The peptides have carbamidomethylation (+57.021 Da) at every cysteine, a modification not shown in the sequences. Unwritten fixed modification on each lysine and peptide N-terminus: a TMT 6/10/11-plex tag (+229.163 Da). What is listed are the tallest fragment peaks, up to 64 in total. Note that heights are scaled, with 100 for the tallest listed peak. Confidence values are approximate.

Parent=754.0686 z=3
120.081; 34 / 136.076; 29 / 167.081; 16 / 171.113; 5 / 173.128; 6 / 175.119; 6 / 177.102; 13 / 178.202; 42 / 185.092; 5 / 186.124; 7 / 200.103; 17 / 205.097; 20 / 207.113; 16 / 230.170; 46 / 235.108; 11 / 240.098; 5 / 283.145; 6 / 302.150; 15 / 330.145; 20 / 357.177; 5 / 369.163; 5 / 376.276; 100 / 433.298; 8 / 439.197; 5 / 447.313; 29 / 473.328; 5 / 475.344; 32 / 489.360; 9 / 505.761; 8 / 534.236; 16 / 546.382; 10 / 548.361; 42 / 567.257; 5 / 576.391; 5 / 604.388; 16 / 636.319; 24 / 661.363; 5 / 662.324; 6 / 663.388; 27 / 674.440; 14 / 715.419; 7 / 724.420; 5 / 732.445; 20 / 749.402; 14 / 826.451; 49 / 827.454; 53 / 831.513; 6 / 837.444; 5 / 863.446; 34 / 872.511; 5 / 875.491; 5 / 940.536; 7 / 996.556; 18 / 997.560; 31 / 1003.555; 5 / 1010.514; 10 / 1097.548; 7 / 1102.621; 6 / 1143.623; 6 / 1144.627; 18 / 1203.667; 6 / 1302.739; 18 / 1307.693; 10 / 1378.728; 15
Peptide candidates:
  EYNLNFSGSSTVQEVK (99%)
PTMs: only the fixed ones; Organism: Mus musculus; Order taken from the database: E1-N3, G8-T11
Assigned peaks:
* 376.28 = y(1)
* 230.17 = tag ion
* 863.45 = b(5)
* 120.08 = imm F
* 475.34 = y(2)
* 136.08 = imm Y
* 636.32 = b(3)
* 732.45 = y(4)
* 604.39 = y(3)
* 749.40 = b(4)
* 1010.51 = b(6)
* 1097.55 = b(7)
* 715.42 = y(4)-NH3
* 831.51 = y(5)
* 357.18 = int. VQE

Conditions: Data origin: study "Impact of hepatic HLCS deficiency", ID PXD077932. The sample analysed here came from Mus musculus. The sample: run type: fraction series; material: liver; genotype: Hlcs floxed; time: 24 h fasted; tmt mix: eGFP-injected control and iCre-injected Hlcs liver knockout; fraction: 1. The proteins were cleaved with trypsin. The fragmentation method was HCD, and the measurements were made on Orbitrap Fusion Lumos.